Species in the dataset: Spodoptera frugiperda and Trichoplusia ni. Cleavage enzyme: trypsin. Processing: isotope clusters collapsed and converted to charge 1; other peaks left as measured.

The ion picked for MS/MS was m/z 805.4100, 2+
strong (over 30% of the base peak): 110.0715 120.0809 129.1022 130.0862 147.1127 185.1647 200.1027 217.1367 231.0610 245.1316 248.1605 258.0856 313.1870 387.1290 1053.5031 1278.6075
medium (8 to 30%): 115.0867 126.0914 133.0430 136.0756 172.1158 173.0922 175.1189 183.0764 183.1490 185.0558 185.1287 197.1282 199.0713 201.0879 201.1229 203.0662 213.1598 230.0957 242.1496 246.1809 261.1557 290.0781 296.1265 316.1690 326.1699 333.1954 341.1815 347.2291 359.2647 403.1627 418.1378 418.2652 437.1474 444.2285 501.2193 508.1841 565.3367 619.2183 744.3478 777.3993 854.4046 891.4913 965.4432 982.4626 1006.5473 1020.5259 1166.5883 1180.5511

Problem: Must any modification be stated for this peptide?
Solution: Yes, as follows: carbamidomethylation on C8.

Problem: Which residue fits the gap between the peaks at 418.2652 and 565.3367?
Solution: The two peaks differ by 147.0715; this matches phenylalanine (F), residue mass 147.0684.

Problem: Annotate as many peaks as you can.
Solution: y1+ +K at 147.1127, y2+ +T at 248.1605, y3+ +V at 347.2291, y4+ +A at 418.2652, y5+ +F at 565.3367, y7+ +C[+57.0215]E at 854.4046, y8+ +Q at 982.4626, y9+ +A at 1053.5031, y10+ +L at 1166.5883, b2+ +ML at 245.1316, b3+ +A at 316.1690, b4+ +Q at 444.2285, y1-H2O+ at 129.1022, y1-NH3+ at 130.0862, y8-NH3+ at 965.4432, a2+ at 217.1367, int. LAQ at 313.1870, int. QC[+57.0215]E at 418.1378, int. C[+57.0215]EF at 437.1474, int. C[+57.0215]EFA at 508.1841, imm F at 120.0809, imm C(cam) at 133.0430

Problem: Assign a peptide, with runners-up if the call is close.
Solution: MLAQLAQC[+57.0215]EFAVTK
Certainty: 0.99
Runners-up: none found

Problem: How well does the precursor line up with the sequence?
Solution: The calculated value is m/z 805.4075, and the resulting error is +3.1 ppm.

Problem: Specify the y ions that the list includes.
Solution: y1, y2, y3, y4, y5, y7, y8, y9 and y10.

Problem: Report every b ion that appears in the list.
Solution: b2, b3 and b4.